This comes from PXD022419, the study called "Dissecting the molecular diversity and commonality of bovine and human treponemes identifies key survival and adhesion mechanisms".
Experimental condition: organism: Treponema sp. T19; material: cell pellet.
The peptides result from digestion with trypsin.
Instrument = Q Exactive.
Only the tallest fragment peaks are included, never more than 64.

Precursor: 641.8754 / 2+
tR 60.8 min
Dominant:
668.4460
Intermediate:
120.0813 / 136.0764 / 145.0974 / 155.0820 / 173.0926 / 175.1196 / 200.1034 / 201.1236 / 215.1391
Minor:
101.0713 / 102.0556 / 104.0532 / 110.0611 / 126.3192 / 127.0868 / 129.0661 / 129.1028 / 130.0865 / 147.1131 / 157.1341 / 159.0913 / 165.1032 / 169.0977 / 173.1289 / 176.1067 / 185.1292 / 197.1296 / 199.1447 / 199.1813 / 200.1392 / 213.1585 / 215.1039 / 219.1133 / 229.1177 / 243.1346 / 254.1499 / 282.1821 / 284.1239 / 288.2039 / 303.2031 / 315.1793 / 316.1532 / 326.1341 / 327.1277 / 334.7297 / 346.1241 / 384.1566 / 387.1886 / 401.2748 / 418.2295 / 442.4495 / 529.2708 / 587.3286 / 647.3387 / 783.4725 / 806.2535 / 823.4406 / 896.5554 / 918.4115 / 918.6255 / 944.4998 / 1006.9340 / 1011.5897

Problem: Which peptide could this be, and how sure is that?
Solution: {"ATVDIDPALVLR": "99%"}

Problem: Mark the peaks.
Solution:
mz,ion
145.0974,a2+
155.0820,b2-H2O+
157.1341,int AL-CO
169.0977,int PA
173.0926,b2+
173.1289,int TV-CO
175.1196,y1+
185.1292,int AL
201.1236,int TV
213.1585,int LV
215.1039,int VD
229.1177,int DI
254.1499,b3-H2O+
282.1821,int PAL
284.1239,int DPA
288.2039,y2+
316.1532,int TVD
334.7297,y6++
387.1886,b4+
668.4460,y6+
783.4725,y7+
896.5554,y8+
1011.5897,y9+

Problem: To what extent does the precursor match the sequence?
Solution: Taking 641.8719 as the calculated m/z, the error equals +5.4 ppm.

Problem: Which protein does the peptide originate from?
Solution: ABC3 transporter permease protein domain-containing protein (HMPREF9195_02237, A0AA87NPZ9, Treponema medium), residues 365 to 376.

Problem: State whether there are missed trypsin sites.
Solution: Missed sites: 0.

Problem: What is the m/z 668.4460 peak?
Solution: You are looking at y6+ at m/z 668.4460, which corresponds to the last 6 residues (PALVLR), charge 1+.